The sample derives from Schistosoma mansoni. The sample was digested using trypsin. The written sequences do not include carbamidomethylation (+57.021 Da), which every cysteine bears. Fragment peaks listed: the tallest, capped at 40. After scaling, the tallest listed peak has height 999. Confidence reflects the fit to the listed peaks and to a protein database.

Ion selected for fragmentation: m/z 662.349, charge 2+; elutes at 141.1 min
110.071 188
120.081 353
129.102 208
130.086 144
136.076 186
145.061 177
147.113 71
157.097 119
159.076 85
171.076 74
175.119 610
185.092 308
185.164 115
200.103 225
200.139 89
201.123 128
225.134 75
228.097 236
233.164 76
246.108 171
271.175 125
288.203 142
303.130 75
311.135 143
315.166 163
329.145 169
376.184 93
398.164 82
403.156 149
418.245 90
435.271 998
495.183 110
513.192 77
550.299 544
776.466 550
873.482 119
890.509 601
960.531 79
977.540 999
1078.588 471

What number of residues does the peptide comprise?
The peptide has 12 residues.

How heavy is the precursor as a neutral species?
Subtract 1.00728 from the m/z and multiply the result by 2: 1322.683 Da.

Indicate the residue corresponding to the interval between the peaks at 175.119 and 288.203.
That is a gap of 113.084, so it matches leucine or isoleucine (L/I) (residue mass 113.084).

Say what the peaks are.
175.119 y1, 288.203 y2, 435.271 y3, 550.299 y4, 776.466 y6, 890.509 y7, 977.540 y8, 1078.588 y9, 145.061 b2, 246.108 b3, 271.175 y2-NH3, 418.245 y3-NH3, 873.482 y7-NH3, 228.097 b3-H2O, 329.145 b4-H2O, 159.076 int GT, 303.130 int TSN, 315.166 int SNI, 376.184 int LDF, 120.081 immonium F

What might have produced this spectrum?
SGTTSNILDFLR 0.99

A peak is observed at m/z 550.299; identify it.
Assignment for m/z 550.299: y4, i.e. the last 4 residues (DFLR), charge 1+.

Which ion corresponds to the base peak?
Identity of m/z 977.540: y8 - the last 8 residues (SNILDFLR), charge 1+.

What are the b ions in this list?
b2 and b3.